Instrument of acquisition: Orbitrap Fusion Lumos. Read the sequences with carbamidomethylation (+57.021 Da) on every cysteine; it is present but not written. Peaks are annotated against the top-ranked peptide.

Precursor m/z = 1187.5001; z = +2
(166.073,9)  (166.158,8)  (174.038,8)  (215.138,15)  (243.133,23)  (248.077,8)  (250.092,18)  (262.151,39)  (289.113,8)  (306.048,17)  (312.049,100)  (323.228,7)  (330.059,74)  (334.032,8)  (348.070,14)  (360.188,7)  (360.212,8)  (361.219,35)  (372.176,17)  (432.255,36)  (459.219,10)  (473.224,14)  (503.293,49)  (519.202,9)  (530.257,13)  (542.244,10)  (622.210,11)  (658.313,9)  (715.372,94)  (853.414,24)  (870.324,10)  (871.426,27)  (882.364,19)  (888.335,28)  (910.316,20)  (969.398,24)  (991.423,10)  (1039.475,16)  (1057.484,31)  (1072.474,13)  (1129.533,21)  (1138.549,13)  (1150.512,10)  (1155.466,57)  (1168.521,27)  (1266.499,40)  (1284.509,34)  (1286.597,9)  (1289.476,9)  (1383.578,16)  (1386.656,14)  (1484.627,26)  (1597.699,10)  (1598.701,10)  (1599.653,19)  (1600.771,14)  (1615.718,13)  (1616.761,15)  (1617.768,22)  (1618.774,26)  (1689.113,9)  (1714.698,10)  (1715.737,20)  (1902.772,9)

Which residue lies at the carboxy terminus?
That is arginine (R).

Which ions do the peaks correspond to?
215.138 (a2) | 243.133 (b2) | 262.151 (y2) | 361.219 (y3) | 372.176 (b3) | 432.255 (y4) | 473.224 (b4) | 503.293 (y5) | 542.244 (b5-H2O) | 715.372 (y7) | 871.426 (y9-H3PO4) | 882.364 (y8) | 969.398 (y9) | 991.423 (b9) | 1057.484 (y11-H3PO4) | 1072.474 (b10-H2O) | 1155.466 (y11) | 1266.499 (y12-H2O) | 1284.509 (y12) | 1383.578 (y13) | 1386.656 (y14-H3PO4) | 1484.627 (y14) | 1599.653 (y15) | 1615.718 (y16-H3PO4)

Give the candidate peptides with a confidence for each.
IEETSTNDTVEGESS[Phospho]PDAAVSR
Assignment confidence: fairly confident

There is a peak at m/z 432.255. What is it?
Peak m/z 432.255 -> y4: the last 4 residues (AVSR), charge 1+.

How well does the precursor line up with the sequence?
Compared with the calculated m/z (1187.5001), the error amounts to 0.0 ppm.